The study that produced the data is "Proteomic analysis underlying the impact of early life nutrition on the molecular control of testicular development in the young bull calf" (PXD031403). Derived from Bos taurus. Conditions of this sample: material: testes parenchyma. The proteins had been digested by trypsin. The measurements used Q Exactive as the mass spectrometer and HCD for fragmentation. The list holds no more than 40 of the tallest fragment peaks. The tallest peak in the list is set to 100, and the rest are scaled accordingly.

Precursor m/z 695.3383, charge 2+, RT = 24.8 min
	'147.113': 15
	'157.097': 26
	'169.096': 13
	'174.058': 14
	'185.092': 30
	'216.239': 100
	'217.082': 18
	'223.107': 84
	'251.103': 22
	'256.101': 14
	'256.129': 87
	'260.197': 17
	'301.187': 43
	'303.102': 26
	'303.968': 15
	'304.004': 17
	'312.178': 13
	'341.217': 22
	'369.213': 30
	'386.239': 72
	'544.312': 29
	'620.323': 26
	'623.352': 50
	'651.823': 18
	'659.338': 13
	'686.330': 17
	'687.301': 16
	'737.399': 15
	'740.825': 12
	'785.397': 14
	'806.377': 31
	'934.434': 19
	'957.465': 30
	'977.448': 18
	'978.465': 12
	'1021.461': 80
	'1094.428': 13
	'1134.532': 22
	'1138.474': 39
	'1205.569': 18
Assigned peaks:
147.11: y1
386.24: y4
544.31: y6
659.34: y7
806.38: y8
934.43: y9
1021.46: y10
1134.53: y11
1205.57: y12
651.82: y13²⁺
185.09: b2
256.13: b3
369.21: b4
957.47: y10-CH4SO
157.10: a2
341.22: a4
686.33: precursor-H2O²⁺
169.10: int. PA
Peptide call: SPALSQM[Oxidation]N[Deamidated]GTPAAK [99%]
Calculated mass: 1388.6606 Da | Mass error: +1.1 ppm | Bond coverage: 10 of 13 | Neutral mass: 1388.662 Da | Stretches of unproven order: G9-T10, P11-A13